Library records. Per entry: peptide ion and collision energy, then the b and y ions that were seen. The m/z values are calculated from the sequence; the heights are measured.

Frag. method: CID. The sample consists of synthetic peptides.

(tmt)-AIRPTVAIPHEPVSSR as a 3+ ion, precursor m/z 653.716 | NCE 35
262.151 | 1.00 [y2]
285.700 | 4.00 [b3^2+]
301.207 | 4.00 [b1]
349.183 | 2.00 [y3]
384.750 | 3.00 [b5^2+]
406.206 | 9.00 [y7^2+]
414.291 | 3.00 [b2]
434.284 | 4.00 [b6^2+]
448.251 | 2.00 [y4]
454.733 | 37.01 [y8^2+]
469.803 | 46.00 [b7^2+]
511.275 | 3.00 [y9^2+]
526.345 | 35.01 [b8^2+]
545.304 | 100.00 [y5]
570.393 | 5.00 [b3]
574.871 | 25.00 [b9^2+]
596.328 | 3.00 [y11^2+]
643.401 | 22.00 [b10^2+]
646.852 | 3.00 [y12^2+]
674.347 | 26.00 [y6]
695.378 | 4.00 [y13^2+]
707.922 | 75.00 [b11^2+]
756.448 | 3.00 [b12^2+]
805.983 | 2.00 [b13^2+]
811.406 | 17.00 [y7]
829.970 | 4.00 [y15^2+]
867.561 | 2.00 [b6]
893.015 | 7.00 [b15^2+]
908.458 | 62.99 [y8]
938.598 | 16.00 [b7]
1021.543 | 3.00 [y9]
1051.682 | 52.98 [b8]
1092.580 | 2.00 [y10]
1414.837 | 1.00 [b11]

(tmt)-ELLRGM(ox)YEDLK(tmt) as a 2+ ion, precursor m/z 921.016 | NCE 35
489.360 | 100.00 [y2]
604.387 | 12.50 [y3]
741.482 | 25.00 [b4]
1352.672 | 37.50 [b9]

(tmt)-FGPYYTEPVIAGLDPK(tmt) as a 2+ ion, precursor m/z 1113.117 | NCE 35
376.276 | 4.00 [y1]
377.239 | 2.00 [b1]
434.260 | 2.00 [b2]
473.328 | 100.00 [y2]
588.355 | 3.00 [y3]
694.376 | 4.00 [b4]
758.461 | 4.00 [y5]
829.498 | 8.00 [y6]
857.440 | 6.00 [b5]
942.582 | 3.00 [y7]
958.487 | 6.00 [b6]
1087.530 | 25.00 [b7]
1138.703 | 12.00 [y9]
1267.746 | 3.00 [y10]
1283.651 | 7.00 [b9]
1368.794 | 5.00 [y11]
1396.735 | 10.00 [b10]
1467.772 | 8.00 [b11]
1524.794 | 2.00 [b12]
1531.857 | 2.00 [y12]
1637.878 | 6.00 [b13]
1752.905 | 89.99 [b14]
1791.973 | 1.00 [y14]
1848.995 | 2.00 [y15]
1849.957 | 2.00 [b15]

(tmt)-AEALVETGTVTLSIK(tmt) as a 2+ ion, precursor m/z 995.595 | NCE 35
301.207 | 2.27 [b1]
376.276 | 54.54 [y1]
430.250 | 37.50 [b2]
489.360 | 20.46 [y2]
501.287 | 54.54 [b3]
524.334 | 2.27 [y8^2+]
574.858 | 3.41 [y9^2+]
576.392 | 56.84 [y3]
614.371 | 100.00 [b4]
639.379 | 2.27 [y10^2+]
689.476 | 26.15 [y4]
713.440 | 80.66 [b5]
745.456 | 6.82 [y12^2+]
790.524 | 80.66 [y5]
842.482 | 76.12 [b6]
845.495 | 9.09 [y14^2+]
889.592 | 39.77 [y6]
943.530 | 51.12 [b7]
1000.551 | 5.68 [b8]
1047.661 | 51.12 [y8]
1101.599 | 29.54 [b9]
1148.709 | 62.50 [y9]
1200.667 | 23.86 [b10]
1277.751 | 73.88 [y10]
1301.715 | 14.77 [b11]
1376.820 | 48.85 [y11]
1414.799 | 4.54 [b12]
1489.904 | 7.95 [y12]
1501.831 | 5.68 [b13]
1560.941 | 13.64 [y13]
1614.915 | 2.27 [b14]
1689.984 | 6.82 [y14]

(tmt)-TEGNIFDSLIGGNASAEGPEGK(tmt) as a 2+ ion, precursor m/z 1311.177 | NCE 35
376.276 | 2.00 [y1]
433.297 | 16.00 [y2]
460.260 | 7.00 [b2]
517.282 | 2.00 [b3]
562.340 | 1.00 [y3]
623.317 | 1.00 [y11^2+]
631.325 | 12.00 [b4]
659.393 | 11.00 [y4]
716.414 | 64.01 [y5]
744.409 | 15.00 [b5]
845.457 | 18.01 [y6]
891.477 | 12.00 [b6]
916.494 | 17.00 [y7]
1003.526 | 20.00 [y8]
1006.504 | 100.00 [b7]
1074.563 | 15.00 [y9]
1093.536 | 17.00 [b8]
1188.606 | 18.99 [y10]
1206.620 | 27.00 [b9]
1245.627 | 13.00 [y11]
1319.704 | 12.00 [b10]
1376.726 | 8.00 [b11]
1415.733 | 17.00 [y13]
1433.747 | 5.00 [b12]
1528.817 | 6.00 [y14]
1547.790 | 8.00 [b13]
1615.849 | 62.99 [y15]
1618.827 | 10.00 [b14]
1705.859 | 6.00 [b15]
1730.876 | 9.00 [y16]
1776.897 | 7.00 [b16]
1877.944 | 8.00 [y17]
1905.939 | 18.01 [b17]
1962.961 | 3.00 [b18]
1991.028 | 2.00 [y18]

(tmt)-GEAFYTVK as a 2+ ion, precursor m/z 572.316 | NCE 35
246.181 | 24.00 [y2]
255.650 | 9.00 [y4^2+]
287.192 | 4.00 [b1]
329.184 | 9.00 [y5^2+]
347.229 | 21.00 [y3]
364.703 | 2.00 [y6^2+]
416.234 | 18.99 [b2]
429.224 | 4.00 [y7^2+]
487.271 | 23.00 [b3]
510.292 | 20.00 [y4]
634.340 | 87.01 [b4]
657.361 | 10.00 [y5]
728.398 | 8.00 [y6]
797.403 | 70.02 [b5]
857.440 | 8.00 [y7]
898.451 | 100.00 [b6]
997.519 | 58.98 [b7]